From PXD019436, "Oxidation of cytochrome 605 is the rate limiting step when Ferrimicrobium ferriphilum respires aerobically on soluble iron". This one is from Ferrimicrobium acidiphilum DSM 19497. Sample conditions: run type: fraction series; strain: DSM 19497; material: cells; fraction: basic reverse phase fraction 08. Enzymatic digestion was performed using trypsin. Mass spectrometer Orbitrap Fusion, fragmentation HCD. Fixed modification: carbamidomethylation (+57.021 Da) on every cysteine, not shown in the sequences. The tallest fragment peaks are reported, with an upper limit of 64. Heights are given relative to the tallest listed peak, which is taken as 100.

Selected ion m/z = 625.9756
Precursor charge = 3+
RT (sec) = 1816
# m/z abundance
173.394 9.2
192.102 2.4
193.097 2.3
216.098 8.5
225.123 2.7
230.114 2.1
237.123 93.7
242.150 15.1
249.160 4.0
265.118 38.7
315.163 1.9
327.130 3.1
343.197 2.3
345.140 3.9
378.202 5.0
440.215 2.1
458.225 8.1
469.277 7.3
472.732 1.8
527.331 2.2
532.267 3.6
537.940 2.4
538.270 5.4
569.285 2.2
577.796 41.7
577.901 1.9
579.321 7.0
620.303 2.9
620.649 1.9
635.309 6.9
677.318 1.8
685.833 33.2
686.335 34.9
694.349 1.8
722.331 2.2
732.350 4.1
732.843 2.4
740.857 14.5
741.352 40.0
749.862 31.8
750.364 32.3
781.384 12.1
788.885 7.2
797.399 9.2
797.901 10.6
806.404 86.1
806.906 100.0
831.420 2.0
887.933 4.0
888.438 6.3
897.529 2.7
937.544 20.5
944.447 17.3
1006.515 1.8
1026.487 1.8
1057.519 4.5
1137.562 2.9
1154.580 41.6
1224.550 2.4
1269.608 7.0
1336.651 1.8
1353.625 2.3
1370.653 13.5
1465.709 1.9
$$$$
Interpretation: TYLQTDPLYSDRFEK
Confidence: high
Alternative assignments: -
Modifications: none
Molecular formula: C85H126N20O28
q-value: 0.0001
Stretches of unproven order: R12-K15
Fragment ions: QT internal (230.11) | a2 (237.12) | LQ internal (242.15) | b2 (265.12) | QTD-18 internal (327.13) | LQT internal (343.20) | QTD internal (345.14) | b3 (378.20) | LQTD internal (458.23) | y7^2 (472.73) | y13^3 (537.94) | y9-17^2 (569.29) | y9^2 (577.80) | y4 (579.32) | precursor-17^3 (620.30) | y10^2 (635.31) | y5-17 (677.32) | y11^2 (685.83) | y11^2 iso1 (686.34) | y5 (694.35) | b6 (722.33) | y12-18^2 (740.86) | y12-17^2 (741.35) | y12^2 (749.86) | y12^2 iso1 (750.36) | y6 (781.38) | y13-18^2 (797.40) | y13-17^2 (797.90) | y13^2 (806.40) | y13^2 iso1 (806.91) | y14^2 (887.93) | y14^2 iso1 (888.44) | y7 (944.45) | y8 (1057.52) | y9-17 (1137.56) | y9 (1154.58) | y10 (1269.61) | y11-17 (1353.63) | y11 (1370.65)